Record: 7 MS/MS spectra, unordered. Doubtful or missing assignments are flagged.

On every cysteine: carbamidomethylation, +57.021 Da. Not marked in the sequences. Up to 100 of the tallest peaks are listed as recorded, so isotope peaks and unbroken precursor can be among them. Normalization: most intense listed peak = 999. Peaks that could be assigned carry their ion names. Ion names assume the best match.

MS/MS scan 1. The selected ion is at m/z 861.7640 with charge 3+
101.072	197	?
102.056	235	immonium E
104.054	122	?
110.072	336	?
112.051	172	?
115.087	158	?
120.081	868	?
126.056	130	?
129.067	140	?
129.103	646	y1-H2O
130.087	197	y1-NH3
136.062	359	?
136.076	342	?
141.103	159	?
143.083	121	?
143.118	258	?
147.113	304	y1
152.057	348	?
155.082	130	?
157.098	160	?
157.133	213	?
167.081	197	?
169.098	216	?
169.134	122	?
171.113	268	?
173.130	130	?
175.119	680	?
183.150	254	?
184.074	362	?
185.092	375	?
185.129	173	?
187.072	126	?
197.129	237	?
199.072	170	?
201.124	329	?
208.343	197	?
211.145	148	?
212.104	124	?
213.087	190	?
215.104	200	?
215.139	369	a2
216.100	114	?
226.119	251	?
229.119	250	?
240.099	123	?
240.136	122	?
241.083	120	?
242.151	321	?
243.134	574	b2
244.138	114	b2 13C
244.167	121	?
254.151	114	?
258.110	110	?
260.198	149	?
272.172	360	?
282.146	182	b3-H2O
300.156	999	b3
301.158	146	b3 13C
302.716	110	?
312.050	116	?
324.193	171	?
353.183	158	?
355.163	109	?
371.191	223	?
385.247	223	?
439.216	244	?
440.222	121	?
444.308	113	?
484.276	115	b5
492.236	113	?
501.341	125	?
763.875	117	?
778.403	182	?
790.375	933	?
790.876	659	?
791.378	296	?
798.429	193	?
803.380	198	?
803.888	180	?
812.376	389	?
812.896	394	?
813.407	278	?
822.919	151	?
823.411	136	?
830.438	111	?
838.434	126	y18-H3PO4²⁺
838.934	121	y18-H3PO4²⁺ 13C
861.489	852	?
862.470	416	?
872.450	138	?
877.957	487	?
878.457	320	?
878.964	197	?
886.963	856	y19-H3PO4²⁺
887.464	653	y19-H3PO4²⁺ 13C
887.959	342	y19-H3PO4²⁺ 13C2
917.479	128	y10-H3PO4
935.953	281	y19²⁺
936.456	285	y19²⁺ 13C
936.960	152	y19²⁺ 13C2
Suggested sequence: IEGIAIDPPSSSSSLLS[Phospho]SSRLGSGGK with an M+1 precursor (25%); alternatively IEGIAIDPPSSSSSLLSSSRLGS[Phospho]GGK with an M+1 precursor (25%); alternatively IEGIAIDPPSSSSSLLSS[Phospho]SRLGSGGK with an M+1 precursor (20%); alternatively IEGIAIDPPSSSSSLLSSS[Phospho]RLGSGGK with an M+1 precursor (15%)
Organism: Neurospora crassa
Measured neutral mass: 2582.270 Da (M+1 peak)

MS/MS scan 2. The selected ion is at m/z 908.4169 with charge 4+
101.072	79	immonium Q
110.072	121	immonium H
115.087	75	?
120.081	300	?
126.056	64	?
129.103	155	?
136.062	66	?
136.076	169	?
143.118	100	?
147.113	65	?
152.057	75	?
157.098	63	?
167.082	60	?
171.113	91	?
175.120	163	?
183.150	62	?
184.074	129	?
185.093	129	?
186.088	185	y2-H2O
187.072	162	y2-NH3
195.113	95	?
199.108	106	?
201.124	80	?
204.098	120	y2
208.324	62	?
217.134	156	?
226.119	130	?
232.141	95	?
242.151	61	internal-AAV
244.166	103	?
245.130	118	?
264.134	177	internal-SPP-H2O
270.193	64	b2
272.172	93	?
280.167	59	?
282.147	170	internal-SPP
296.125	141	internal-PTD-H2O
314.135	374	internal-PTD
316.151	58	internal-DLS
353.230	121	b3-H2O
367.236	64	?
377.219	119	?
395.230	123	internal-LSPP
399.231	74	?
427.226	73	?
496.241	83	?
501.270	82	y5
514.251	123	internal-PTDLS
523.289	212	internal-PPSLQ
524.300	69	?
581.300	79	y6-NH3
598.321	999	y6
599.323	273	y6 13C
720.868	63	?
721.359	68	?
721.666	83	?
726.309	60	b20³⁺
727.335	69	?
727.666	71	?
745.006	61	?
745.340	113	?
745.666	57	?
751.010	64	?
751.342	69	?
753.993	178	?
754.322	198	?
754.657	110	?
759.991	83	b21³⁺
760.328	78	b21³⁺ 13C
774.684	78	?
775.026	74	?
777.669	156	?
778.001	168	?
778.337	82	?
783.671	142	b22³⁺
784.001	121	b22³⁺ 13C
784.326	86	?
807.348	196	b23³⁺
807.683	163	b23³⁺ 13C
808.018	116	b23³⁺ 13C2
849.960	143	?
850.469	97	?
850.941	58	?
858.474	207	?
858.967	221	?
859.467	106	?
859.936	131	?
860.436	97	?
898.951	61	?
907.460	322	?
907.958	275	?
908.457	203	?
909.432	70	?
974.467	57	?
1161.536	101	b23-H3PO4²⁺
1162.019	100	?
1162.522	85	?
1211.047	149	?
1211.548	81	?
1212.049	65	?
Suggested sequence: RLTTTGTAVS[Phospho]HNTCEHTDGGTAAVPTDLSPPSLQG with an M+1 precursor (20%); alternatively RLT[Phospho]TTGTAVSHNTCEHTDGGTAAVPTDLSPPSLQG with an M+1 precursor (20%); alternatively RLTTTGT[Phospho]AVSHNTCEHTDGGTAAVPTDLSPPSLQG with an M+1 precursor (15%); alternatively RLTT[Phospho]TGTAVSHNTCEHTDGGTAAVPTDLSPPSLQG with an M+1 precursor (10%)
Measured neutral mass: 3629.638 Da (M+1 peak)

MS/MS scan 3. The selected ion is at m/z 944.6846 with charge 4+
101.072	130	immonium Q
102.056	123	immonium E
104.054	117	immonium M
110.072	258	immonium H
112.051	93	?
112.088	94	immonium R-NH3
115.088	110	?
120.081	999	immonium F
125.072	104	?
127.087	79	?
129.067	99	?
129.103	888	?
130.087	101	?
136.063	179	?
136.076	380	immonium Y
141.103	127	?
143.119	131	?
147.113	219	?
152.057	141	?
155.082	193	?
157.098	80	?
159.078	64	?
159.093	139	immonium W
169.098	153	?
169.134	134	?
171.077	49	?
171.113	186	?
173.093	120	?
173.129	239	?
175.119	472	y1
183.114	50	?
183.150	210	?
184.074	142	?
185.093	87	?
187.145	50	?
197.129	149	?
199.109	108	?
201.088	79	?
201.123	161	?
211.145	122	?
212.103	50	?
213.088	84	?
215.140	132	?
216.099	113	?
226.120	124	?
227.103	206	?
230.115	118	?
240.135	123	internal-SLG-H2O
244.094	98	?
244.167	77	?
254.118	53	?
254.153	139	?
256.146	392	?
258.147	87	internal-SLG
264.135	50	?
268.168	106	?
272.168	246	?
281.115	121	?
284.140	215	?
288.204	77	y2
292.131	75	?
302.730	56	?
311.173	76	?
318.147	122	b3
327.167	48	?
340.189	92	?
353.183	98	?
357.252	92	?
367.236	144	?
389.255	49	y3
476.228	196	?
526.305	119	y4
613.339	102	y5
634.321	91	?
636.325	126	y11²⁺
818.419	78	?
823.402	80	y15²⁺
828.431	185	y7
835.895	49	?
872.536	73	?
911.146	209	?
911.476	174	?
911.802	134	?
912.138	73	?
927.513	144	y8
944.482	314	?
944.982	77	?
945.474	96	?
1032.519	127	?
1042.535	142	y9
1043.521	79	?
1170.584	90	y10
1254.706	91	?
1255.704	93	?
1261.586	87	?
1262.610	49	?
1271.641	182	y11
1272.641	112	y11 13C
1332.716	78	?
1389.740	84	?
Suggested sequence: YGPWPSS[Phospho]VPEKFGLESSSLGMSVTQDVNTSHTLR with an M+2 precursor (30%); alternatively YGPWPS[Phospho]SVPEKFGLESSSLGMSVTQDVNTSHTLR with an M+2 precursor (25%); alternatively YGPWPSSVPEKFGLES[Phospho]SSLGMSVTQDVNTSHTLR with an M+2 precursor (15%); alternatively YGPWPSSVPEKFGLESS[Phospho]SLGMSVTQDVNTSHTLR with an M+2 precursor (10%)
Measured neutral mass: 3774.709 Da (M+2 peak)

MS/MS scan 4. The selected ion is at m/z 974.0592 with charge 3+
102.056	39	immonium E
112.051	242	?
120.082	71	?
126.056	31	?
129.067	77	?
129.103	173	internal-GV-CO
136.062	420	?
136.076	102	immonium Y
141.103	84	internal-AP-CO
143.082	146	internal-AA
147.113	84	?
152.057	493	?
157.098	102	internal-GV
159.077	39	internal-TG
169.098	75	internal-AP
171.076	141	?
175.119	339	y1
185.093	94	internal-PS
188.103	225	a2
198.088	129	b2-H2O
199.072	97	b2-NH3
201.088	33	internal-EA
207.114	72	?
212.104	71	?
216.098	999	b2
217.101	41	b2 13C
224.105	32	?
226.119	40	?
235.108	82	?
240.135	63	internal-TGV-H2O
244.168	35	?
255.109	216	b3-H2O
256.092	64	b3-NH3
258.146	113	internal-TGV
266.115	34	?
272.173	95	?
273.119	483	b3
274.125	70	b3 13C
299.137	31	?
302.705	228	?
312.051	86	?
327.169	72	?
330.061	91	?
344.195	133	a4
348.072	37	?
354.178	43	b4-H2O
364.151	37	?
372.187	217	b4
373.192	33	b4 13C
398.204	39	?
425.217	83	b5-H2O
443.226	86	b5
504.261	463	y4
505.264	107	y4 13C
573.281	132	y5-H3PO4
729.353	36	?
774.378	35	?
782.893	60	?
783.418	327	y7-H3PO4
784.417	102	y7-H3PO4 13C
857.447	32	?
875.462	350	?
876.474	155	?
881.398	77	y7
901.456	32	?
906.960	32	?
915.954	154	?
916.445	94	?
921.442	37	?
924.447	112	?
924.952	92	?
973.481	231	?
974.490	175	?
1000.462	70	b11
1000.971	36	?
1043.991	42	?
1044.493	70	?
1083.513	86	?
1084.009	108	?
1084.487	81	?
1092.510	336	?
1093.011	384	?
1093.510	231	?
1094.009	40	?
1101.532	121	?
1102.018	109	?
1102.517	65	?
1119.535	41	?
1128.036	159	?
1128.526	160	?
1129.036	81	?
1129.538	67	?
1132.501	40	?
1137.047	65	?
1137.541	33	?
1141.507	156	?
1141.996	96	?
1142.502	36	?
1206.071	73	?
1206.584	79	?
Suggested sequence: NTGVAPSSASQY[Phospho]SRDEAAS[Phospho]PLS[Phospho]PTMR (25%); alternatively NTGVAPSSASQYS[Phospho]RDEAAS[Phospho]PLS[Phospho]PTMR (20%); alternatively NTGVAPSS[Phospho]ASQYSRDEAAS[Phospho]PLS[Phospho]PTMR (15%); alternatively NTGVAPS[Phospho]SASQYSRDEAAS[Phospho]PLS[Phospho]PTMR (15%)
Measured neutral mass: 2919.156 Da

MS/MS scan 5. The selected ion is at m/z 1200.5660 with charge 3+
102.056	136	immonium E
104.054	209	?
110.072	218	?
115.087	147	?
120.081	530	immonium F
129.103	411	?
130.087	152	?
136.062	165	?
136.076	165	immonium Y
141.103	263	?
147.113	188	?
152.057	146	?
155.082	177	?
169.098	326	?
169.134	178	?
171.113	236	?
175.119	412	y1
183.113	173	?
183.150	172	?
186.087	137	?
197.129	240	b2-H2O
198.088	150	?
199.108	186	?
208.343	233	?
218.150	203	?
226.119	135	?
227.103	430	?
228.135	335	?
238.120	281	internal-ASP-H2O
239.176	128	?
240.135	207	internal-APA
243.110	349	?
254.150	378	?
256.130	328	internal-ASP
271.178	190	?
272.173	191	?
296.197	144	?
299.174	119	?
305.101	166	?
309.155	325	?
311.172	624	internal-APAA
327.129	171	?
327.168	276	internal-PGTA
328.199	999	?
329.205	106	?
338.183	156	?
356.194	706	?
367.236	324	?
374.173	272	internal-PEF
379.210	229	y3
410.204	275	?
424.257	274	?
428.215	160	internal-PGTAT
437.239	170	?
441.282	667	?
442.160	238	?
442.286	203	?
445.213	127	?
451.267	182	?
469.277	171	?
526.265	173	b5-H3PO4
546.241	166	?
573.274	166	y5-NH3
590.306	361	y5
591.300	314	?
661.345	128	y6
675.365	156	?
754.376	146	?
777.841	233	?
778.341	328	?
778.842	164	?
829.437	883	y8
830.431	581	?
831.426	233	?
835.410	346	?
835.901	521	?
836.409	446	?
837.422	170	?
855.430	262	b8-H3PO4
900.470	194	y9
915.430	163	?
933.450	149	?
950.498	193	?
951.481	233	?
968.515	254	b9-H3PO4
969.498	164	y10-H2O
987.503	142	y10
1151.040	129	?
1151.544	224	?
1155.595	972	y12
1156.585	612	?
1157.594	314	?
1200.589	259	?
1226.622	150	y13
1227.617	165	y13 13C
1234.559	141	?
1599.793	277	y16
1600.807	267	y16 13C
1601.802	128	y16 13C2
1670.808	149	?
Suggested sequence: TLS[Phospho]QNTLDIPYSASPGTATPEFAPASAPAAPNGFR with an M+2 precursor (65%); alternatively TLSQNT[Phospho]LDIPYSASPGTATPEFAPASAPAAPNGFR with an M+2 precursor (15%); alternatively T[Phospho]LSQNTLDIPYSASPGTATPEFAPASAPAAPNGFR with an M+2 precursor (5%)
Organism: Neurospora crassa
Measured neutral mass: 3598.676 Da (M+2 peak)

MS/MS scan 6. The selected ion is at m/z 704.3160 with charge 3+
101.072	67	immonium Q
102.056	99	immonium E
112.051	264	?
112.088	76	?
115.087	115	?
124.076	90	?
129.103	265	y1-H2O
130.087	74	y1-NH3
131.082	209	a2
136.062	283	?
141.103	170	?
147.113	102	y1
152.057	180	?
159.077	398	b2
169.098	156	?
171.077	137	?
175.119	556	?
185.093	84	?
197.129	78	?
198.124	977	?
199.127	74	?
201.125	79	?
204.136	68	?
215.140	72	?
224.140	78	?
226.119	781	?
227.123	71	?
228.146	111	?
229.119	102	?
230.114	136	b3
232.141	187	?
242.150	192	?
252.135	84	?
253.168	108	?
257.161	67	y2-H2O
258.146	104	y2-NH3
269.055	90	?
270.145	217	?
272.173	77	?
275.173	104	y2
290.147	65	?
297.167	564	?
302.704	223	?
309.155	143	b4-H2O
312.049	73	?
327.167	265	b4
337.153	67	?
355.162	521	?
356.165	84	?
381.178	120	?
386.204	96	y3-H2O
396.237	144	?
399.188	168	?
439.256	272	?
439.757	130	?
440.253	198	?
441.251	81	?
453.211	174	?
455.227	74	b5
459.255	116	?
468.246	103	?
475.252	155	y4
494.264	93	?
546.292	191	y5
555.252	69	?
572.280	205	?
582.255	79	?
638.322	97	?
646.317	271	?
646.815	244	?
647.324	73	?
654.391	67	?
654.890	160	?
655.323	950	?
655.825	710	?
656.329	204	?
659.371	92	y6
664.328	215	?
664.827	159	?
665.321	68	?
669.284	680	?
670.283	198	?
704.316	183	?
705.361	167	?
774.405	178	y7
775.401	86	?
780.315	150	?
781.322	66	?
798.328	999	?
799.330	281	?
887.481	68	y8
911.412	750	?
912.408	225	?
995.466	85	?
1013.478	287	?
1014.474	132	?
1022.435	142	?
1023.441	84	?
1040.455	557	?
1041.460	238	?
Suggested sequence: SAAPQTQS[Phospho]QDEIDLAAEQK with an M+1 precursor (70%); alternatively SAAPQT[Phospho]QSQDEIDLAAEQK with an M+1 precursor (20%)
Organism: Neurospora crassa
Measured neutral mass: 2109.926 Da (M+1 peak)

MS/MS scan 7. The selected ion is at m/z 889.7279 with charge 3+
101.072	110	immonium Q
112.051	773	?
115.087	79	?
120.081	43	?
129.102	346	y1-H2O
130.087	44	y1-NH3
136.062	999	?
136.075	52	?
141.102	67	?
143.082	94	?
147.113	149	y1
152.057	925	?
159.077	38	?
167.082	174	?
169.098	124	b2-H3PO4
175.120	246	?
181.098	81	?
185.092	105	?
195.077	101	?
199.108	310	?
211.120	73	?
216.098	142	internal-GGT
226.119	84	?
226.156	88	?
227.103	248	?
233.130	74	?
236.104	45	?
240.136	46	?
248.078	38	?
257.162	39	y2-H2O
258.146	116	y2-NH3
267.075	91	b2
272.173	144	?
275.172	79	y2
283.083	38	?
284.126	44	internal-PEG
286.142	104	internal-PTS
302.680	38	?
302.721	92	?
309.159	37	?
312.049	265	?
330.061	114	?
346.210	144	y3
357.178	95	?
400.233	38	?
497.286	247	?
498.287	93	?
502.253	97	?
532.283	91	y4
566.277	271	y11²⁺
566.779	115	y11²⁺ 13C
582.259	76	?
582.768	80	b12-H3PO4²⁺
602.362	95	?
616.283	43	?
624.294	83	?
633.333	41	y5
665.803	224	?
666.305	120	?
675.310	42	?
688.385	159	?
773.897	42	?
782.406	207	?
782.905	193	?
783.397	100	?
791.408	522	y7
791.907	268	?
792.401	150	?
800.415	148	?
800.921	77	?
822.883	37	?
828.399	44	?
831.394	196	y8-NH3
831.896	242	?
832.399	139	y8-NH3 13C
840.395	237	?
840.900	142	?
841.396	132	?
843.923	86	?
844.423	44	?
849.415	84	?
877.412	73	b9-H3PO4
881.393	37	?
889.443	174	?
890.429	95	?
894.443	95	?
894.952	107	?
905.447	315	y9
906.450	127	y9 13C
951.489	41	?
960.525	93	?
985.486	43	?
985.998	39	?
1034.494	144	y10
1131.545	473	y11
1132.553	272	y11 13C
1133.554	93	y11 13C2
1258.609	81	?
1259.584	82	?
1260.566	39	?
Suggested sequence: VS[Phospho]PTSTGHQEGTTTAPEGGGTTWAQK with an M+1 precursor (95%)
Modified residues: phosphorylation on S2
Elemental formula: C108H169N32O45P
Intensity explained: 31%
Organism: Neurospora crassa
Measured neutral mass: 2666.162 Da (M+1 peak)

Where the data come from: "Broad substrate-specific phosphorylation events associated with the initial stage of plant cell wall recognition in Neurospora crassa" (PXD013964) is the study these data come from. Organism: Neurospora crassa. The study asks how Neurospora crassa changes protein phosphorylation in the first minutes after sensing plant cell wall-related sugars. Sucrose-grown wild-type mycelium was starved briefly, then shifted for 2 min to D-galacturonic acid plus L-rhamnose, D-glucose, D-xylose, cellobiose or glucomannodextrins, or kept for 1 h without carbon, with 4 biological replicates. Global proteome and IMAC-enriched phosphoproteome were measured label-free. Protease used: trypsin. Instrument = Q Exactive.